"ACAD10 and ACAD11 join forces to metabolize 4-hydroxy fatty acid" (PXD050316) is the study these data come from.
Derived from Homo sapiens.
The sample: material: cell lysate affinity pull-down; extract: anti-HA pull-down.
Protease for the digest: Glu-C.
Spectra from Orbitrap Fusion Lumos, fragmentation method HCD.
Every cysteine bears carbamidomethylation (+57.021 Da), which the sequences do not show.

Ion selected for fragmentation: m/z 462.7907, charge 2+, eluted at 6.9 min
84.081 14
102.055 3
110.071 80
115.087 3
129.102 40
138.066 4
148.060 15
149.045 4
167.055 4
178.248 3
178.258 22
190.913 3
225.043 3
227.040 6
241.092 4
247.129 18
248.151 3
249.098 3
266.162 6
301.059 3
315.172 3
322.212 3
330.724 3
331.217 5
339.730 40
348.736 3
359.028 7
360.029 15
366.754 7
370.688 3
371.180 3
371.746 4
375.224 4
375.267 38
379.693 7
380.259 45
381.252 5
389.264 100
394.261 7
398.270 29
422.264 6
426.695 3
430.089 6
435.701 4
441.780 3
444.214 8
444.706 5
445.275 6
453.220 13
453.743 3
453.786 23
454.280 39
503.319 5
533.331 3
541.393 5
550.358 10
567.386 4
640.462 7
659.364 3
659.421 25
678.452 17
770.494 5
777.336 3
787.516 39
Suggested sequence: HKRKKVE, 98%
Precursor error: +0.4 ppm | Cleavages seen: 6 of 6 | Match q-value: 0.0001 | Protein match: Myosin-9 (MYH9, P35579) | Position in protein: 1245-1251 | Residues the ladder does not order: none
Interpreted peaks: {"389.264": "b6^2+", "110.071": "imm. H", "380.259": "b6-H2O^2+", "339.730": "b5^2+", "454.280": "precursor-NH3^2+", "787.516": "y6", "659.421": "y5", "453.786": "precursor-H2O^2+", "247.129": "y2", "678.452": "b5", "148.060": "y1", "84.081": "imm. K-NH3", "550.358": "b4", "394.261": "y6^2+", "266.162": "b2", "422.264": "b3", "331.217": "b5-NH3^2+", "770.494": "y6-NH3", "541.393": "internal KRKK", "503.319": "y4", "375.224": "y3", "248.151": "b2-H2O", "330.724": "b5-H2O^2+", "533.331": "b4-NH3", "102.055": "imm. E"}